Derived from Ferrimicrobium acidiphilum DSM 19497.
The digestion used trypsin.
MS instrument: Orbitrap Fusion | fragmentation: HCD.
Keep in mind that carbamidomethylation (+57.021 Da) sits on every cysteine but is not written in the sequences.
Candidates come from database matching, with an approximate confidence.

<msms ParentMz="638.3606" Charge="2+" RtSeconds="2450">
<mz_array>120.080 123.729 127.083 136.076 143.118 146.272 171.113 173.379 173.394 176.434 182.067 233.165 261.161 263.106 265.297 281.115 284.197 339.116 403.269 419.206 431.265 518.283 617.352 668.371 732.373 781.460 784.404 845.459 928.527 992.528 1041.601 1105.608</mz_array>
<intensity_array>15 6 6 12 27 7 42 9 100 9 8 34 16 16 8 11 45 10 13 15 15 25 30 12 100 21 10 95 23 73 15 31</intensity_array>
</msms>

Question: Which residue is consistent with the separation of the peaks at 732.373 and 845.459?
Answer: Delta = 113.086; match: leucine or isoleucine (L/I) (residue mass 113.084).

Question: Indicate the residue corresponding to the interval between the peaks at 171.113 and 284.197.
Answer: The match is leucine or isoleucine (L/I): gap 113.084, residue mass 113.084.

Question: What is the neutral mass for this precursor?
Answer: Evaluating 2 × (m/z − 1.00728) gives 1274.707 Da.

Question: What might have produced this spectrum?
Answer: AVLFLDVVRPM[Oxidation]
Confidence: strong
Could also be: none in contention

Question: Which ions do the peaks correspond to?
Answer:
imm F	120.08
a2	143.12
b2	171.11
internal LF-28	233.17
internal LF	261.16
y2	263.11
b3	284.20
a4	403.27
y3	419.21
b4	431.27
y4	518.28
y5	617.35
y6-64	668.37
y6	732.37
y7-64	781.46
y7	845.46
y8-64	928.53
y8	992.53
y9	1105.61